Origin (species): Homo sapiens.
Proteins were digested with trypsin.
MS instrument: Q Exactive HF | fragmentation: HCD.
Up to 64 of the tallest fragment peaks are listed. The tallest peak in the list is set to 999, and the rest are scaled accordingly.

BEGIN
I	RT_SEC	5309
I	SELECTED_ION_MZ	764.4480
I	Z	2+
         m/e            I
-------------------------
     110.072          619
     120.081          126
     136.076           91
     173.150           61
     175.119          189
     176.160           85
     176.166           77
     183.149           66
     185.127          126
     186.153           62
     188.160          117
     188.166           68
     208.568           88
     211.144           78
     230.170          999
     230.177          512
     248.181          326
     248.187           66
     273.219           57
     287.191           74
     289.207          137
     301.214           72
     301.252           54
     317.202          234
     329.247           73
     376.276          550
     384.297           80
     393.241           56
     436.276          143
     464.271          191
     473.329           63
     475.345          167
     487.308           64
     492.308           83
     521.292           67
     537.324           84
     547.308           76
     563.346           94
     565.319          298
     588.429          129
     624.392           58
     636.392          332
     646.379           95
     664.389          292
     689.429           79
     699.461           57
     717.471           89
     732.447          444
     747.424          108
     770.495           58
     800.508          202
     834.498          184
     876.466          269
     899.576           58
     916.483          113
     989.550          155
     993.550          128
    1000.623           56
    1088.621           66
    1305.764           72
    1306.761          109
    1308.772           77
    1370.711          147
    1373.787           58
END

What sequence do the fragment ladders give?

Precursor (2+) at m/z 764.4480: neutral mass 1526.881 Da.

For the y series, read from the C-terminus and start from water plus a proton (19.018):
y1 376.276: +357.258 = K(+229.16)
y2 475.345: +99.069 = V
y3 588.429: +113.084 = L/I
y4 717.471: +129.042 = E
From the last y ion to the intact peptide (MH+): 810.42 = a gap of unknown composition

Starting from a proton (1.007), the b series reads from the N-terminus:
b1 317.202: +316.195 = S with the terminal +229.16
b2 464.271: +147.069 = F
b3 565.319: +101.048 = T
b4 664.389: +99.070 = V

Given the precursor mass, the b ion at 664.389 and the y ion at 717.471 break bonds that are 147.04 apart: M(+15.99)

Peptide match [TMT6plex]-SFTVM[Oxidation]ELVK[TMT6plex]; calc. mass 1526.878 Da. Caveat: nothing in these steps tells L from I.

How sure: 0.99
Peaks accounted for:
120.081 → imm. F
230.170 → whole tag
289.207 → a1
317.202 → b1
376.276 → y1
436.276 → a2
464.271 → b2
475.345 → y2
537.324 → a3
547.308 → b3-H2O
565.319 → b3
588.429 → y3
636.392 → a4
646.379 → b4-H2O
664.389 → b4
699.461 → y4-H2O
717.471 → y4
732.447 → parent-CH4SO++
747.424 → b5-CH4SO
800.508 → y5-CH4SO
876.466 → b6-CH4SO
899.576 → y6-CH4SO
989.550 → b7-CH4SO
1000.623 → y7-CH4SO
1088.621 → b8-CH4SO